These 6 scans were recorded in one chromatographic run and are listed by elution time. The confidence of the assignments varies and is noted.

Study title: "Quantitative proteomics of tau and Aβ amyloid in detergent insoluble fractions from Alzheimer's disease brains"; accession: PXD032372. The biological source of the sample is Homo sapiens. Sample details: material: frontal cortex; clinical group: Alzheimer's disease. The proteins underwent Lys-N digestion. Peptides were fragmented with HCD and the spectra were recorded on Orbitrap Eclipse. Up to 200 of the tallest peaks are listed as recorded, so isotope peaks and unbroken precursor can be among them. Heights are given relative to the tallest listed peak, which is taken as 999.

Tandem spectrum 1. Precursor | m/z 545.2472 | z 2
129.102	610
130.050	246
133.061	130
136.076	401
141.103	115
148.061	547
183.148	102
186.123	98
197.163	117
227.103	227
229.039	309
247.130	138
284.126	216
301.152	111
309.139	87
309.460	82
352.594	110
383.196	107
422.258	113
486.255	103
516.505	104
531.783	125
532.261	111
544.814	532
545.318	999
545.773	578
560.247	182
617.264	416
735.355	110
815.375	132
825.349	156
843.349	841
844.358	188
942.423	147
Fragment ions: [(148.061, "y1 +E"), (247.130, "y2 +V"), (186.123, "b1 +[Carbamidomethyl]-K"), (301.152, "b2 +D"), (560.247, "b4 +C[Carbamidomethyl]V"), (617.264, "b5 +G"), (309.139, "b5²⁺"), (843.349, "b7 +PE"), (942.423, "b8 +V"), (130.050, "y1-H2O"), (284.126, "b2-NH3"), (825.349, "b7-H2O"), (815.375, "a7"), (844.358, "b7 isotope")]
Sequences that fit:
  [Carbamidomethyl]-KDC[Carbamidomethyl]VGPEVE, low, 60%
  K[Carbamidomethyl]DC[Carbamidomethyl]VGPEVE, very low, 5%
  KD[Carbamidomethyl]C[Carbamidomethyl]VGPEVE, very low, 5%
Precursor neutral mass: 1088.480 Da

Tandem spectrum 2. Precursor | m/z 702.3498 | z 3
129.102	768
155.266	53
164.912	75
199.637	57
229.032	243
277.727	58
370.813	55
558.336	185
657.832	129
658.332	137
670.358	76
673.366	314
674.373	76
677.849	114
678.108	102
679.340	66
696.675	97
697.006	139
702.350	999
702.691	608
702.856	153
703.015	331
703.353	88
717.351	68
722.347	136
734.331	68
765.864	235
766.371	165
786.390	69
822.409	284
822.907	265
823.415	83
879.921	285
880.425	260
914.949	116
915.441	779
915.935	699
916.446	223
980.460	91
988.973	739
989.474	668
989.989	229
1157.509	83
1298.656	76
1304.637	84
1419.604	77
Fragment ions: [(558.336, "y5"), (673.366, "y6 +D"), (657.832, "y12²⁺"), (722.347, "y13²⁺ +E"), (765.864, "y14²⁺ +S"), (822.409, "y15²⁺ +L"), (879.921, "y16²⁺ +D"), (915.441, "y17²⁺ +A"), (988.973, "y18²⁺ +F"), (980.460, "y18-NH3²⁺"), (696.675, "precursor-NH3³⁺"), (702.350, "precursor³⁺"), (658.332, "y12²⁺ isotope"), (674.373, "y6 isotope"), (697.006, "precursor-NH3³⁺ isotope"), (766.371, "y14²⁺ isotope"), (822.907, "y15²⁺ isotope"), (823.415, "y15²⁺ 2nd isotope"), (880.425, "y16²⁺ isotope"), (915.935, "y17²⁺ isotope"), (989.474, "y18²⁺ isotope")]
Sequences that fit:
  KFADLSEAANRNN[Deamidated]DALRQA, moderate, 75%
  KFADLSEAAN[Deamidated]RNNDALRQA, very low, 10%
  KFADLSEAANRN[Deamidated]NDALRQA, very low, 10%
Protein match: Vimentin (VIM, P08670) | Precursor neutral mass: 2104.028 Da

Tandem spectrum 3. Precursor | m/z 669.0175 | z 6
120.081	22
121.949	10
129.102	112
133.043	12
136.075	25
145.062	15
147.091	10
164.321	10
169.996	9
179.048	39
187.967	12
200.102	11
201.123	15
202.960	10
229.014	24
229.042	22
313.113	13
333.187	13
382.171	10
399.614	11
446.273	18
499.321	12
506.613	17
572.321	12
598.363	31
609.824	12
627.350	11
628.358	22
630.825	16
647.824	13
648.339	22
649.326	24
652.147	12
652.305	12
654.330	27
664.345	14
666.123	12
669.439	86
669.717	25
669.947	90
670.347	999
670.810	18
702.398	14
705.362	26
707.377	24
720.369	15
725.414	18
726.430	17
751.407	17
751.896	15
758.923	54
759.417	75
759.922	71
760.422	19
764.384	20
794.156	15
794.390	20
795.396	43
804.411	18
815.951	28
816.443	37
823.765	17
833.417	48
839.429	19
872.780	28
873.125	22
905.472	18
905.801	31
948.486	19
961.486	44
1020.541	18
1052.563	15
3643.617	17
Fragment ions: [(572.321, "y9²⁺"), (702.398, "y11²⁺ +FI"), (759.417, "y12²⁺ +N"), (506.613, "y12³⁺"), (815.951, "y13²⁺ +I"), (129.102, "b2²⁺ +KK"), (499.321, "b4 +IE"), (725.414, "b6 +PE"), (120.081, "imm. F"), (759.922, "y12²⁺ isotope"), (760.422, "y12²⁺ 2nd isotope")]
Sequences that fit:
  KKIEPELDGSAQVTSHDASTNGLINFIKQ[Deamidated]QREARVQ, very low, 25%
  KKIEPELDGSAQVTSHDASTNGLINFIKQQ[Deamidated]REARVQ, very low, 25%
Precursor neutral mass: 4008.061 Da

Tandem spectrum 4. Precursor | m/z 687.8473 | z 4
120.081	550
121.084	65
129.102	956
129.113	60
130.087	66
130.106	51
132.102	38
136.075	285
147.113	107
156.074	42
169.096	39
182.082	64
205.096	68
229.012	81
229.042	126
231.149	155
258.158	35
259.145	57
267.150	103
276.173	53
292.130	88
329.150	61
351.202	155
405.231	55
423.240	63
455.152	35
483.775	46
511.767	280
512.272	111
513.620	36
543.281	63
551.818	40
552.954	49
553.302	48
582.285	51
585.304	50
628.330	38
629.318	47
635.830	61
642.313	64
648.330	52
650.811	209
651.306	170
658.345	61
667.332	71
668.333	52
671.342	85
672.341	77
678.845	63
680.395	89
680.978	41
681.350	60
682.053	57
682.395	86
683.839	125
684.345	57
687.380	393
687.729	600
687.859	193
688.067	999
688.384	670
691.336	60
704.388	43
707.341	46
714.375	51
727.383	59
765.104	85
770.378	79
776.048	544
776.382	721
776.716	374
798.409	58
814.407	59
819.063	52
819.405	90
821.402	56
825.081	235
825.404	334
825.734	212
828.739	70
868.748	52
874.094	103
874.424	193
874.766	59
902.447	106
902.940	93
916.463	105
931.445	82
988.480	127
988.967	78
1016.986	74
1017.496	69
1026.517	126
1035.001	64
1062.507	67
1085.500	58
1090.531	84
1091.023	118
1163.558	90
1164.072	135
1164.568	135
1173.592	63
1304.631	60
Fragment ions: [(147.113, "y1 +K"), (351.202, "y3 +GF"), (511.767, "y9²⁺"), (650.811, "y11²⁺ +YN[Deamidated]"), (814.407, "y14²⁺ +VID"), (543.281, "y14³⁺"), (667.332, "y17³⁺ +DRT"), (1163.558, "y21²⁺"), (776.048, "y21³⁺"), (582.285, "y21⁴⁺"), (825.081, "y22³⁺ +F"), (874.094, "y23³⁺ +F"), (276.173, "b2 +KF"), (423.240, "b3 +F"), (1035.001, "b18²⁺"), (819.063, "b22³⁺"), (129.102, "y1-H2O"), (130.087, "y1-NH3"), (258.158, "b2-H2O"), (259.145, "b2-NH3"), (405.231, "b3-H2O"), (120.081, "imm. F"), (129.113, "imm. R"), (136.075, "imm. Y"), (121.084, "imm. F isotope"), (130.106, "y1-H2O isotope"), (512.272, "y9²⁺ isotope"), (776.382, "y21³⁺ isotope"), (776.716, "y21³⁺ 2nd isotope"), (874.424, "y23³⁺ isotope"), (874.766, "y23³⁺ 2nd isotope")]
Sequences that fit:
  KFFPASADRTVIDYN[Deamidated]GERTLDGFK, high, 85%
Mods: deamidation on N15 | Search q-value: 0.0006 | Protein match: Protein disulfide-isomerase (P4HB, P07237) | Precursor neutral mass: 2747.360 Da

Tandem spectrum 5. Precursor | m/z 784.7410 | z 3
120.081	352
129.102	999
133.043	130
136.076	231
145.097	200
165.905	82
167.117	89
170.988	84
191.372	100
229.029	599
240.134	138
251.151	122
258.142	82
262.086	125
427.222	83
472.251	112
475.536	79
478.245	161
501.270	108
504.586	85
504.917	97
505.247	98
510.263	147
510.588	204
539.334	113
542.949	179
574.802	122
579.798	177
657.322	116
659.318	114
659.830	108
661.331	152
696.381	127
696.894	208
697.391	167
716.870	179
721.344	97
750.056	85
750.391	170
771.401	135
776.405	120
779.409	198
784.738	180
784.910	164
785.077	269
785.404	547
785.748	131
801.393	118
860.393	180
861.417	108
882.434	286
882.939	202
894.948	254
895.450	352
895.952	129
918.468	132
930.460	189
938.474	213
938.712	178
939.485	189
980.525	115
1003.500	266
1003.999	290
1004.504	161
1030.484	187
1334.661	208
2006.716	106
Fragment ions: [(918.468, "y8"), (860.393, "b7"), (1030.484, "b9 +GL"), (579.798, "b10²⁺ +K"), (661.331, "b11²⁺ +Y"), (882.434, "b15²⁺"), (1003.500, "b17²⁺ +IE"), (930.460, "b16-NH3²⁺"), (784.738, "precursor³⁺"), (136.076, "imm. Y"), (785.077, "precursor³⁺ isotope"), (882.939, "b15²⁺ isotope"), (1003.999, "b17²⁺ isotope"), (1004.504, "b17²⁺ 2nd isotope")]
Sequences that fit:
  KAMREEN[Deamidated]GLKYIEEAIEKLS, high, 85%
Mods: deamidation on N7 | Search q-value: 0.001 | Protein match: Glutamine synthetase (GLUL, P15104) | Precursor neutral mass: 2351.201 Da

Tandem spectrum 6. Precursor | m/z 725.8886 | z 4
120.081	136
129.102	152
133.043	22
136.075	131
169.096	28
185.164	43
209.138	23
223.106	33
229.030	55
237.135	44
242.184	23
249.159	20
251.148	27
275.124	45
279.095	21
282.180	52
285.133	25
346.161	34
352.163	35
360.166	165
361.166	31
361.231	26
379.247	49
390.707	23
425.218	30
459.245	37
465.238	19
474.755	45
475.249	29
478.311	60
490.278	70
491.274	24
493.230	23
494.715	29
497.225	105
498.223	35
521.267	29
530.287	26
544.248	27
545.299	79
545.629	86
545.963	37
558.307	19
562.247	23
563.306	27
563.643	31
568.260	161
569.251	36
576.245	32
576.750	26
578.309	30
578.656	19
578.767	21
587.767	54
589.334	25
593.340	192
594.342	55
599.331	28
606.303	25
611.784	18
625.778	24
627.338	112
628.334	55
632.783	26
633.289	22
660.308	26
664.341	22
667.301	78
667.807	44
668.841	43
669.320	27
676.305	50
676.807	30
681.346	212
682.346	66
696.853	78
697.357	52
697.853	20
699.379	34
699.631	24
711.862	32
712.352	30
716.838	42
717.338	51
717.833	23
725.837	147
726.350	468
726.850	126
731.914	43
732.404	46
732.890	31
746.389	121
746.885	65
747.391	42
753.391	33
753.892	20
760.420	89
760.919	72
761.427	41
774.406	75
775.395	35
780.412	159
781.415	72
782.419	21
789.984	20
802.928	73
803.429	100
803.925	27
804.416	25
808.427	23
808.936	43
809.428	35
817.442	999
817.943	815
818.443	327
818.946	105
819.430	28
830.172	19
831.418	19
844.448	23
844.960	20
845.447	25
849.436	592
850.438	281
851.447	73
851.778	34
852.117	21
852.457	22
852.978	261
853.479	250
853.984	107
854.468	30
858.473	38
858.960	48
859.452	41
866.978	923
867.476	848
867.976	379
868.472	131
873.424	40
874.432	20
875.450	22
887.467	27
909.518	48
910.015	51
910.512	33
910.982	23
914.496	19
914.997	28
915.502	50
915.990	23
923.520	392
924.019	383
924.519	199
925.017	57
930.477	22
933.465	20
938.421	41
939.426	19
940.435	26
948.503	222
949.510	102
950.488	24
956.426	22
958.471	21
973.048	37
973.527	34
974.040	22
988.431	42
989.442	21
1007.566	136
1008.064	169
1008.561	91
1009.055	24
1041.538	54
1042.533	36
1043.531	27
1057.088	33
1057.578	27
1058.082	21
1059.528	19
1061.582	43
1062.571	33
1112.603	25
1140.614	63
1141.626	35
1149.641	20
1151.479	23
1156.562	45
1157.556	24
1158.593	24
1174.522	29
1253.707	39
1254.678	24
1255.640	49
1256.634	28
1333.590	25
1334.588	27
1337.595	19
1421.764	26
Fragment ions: nothing assigned
Sequences that fit: unassigned
Precursor neutral mass: 2899.525 Da